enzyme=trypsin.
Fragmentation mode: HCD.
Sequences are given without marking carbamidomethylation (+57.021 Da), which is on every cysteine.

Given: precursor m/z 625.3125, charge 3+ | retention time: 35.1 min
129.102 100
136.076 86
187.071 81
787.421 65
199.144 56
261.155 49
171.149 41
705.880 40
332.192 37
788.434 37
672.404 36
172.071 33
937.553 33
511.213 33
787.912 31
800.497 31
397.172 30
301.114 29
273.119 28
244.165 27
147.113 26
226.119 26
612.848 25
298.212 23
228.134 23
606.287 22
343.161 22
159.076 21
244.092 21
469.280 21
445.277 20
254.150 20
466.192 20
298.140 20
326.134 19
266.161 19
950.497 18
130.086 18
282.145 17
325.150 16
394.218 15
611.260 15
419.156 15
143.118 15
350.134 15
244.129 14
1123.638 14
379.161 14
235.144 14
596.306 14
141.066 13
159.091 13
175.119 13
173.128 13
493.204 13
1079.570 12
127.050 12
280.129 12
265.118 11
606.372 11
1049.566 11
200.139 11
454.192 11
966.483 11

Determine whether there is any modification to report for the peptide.
No reportable modification.

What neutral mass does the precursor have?
1872.916 Da [(m/z − 1.00728) × 3].

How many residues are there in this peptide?
The peptide has 18 residues.

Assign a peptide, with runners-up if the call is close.
GGGEYGETWHKGGILANK (almost certain)

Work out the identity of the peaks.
{"y1": 147.113, "y2": 261.155, "y3": 332.192, "y4": 445.277, "y7": 672.404, "y8": 800.497, "y9": 937.553, "y9(2+)": 469.280, "y10": 1123.638, "y11(2+)": 612.848, "y13(2+)": 705.880, "b3": 172.071, "b4": 301.114, "y1-H2O": 129.102, "y1-NH3": 130.086, "y2-NH3": 244.129, "a4": 273.119, "int(GGI)": 228.134, "int(GGE)": 244.092, "int(ILA)": 298.212, "int(GEY)": 350.134, "Imm-Y": 136.076, "Imm-W": 159.091}